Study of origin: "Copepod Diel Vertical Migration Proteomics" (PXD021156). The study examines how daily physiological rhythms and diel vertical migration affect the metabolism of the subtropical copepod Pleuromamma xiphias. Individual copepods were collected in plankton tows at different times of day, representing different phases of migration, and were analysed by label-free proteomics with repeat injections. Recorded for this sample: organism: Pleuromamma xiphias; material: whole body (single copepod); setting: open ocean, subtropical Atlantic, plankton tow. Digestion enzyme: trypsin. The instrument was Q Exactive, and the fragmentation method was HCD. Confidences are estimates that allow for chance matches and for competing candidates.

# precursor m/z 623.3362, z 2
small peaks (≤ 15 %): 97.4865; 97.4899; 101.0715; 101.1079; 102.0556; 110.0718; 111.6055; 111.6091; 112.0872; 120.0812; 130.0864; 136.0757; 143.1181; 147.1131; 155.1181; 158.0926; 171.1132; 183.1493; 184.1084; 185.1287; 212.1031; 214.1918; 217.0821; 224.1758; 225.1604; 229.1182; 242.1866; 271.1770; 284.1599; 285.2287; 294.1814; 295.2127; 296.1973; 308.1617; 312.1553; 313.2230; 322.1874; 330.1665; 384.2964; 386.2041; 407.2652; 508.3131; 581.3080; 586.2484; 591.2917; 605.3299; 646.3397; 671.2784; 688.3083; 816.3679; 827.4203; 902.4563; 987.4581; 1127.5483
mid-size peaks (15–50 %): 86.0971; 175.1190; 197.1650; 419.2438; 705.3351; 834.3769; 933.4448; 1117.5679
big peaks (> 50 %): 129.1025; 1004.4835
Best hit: KLACENADLLR
ID confidence: 0.50
Other contenders: KLACENADLIR (0.50)
Mass alone cannot separate the I and L versions.
Annotated peaks, assuming the first:
* 1004.48 = y9
* 1117.57 = y10
* 86.10 = imm(L/I)
* 933.44 = y8
* 175.12 = y1
* 294.18 = y5++
* 101.11 = a1
* 214.19 = a2
* 330.17 = b6++
* 224.18 = b2-H2O
* 242.19 = b2
* 185.13 = internal LA
* 285.23 = a3
* 295.21 = b3-H2O
* 987.46 = y9-NH3
* 102.06 = imm(E)
* 229.12 = internal DL
* 225.16 = b2-NH3
* 158.09 = y1-NH3
* 313.22 = b3
* 296.20 = b3-NH3
* 271.18 = y2-NH3
* 112.09 = imm(R-NH3)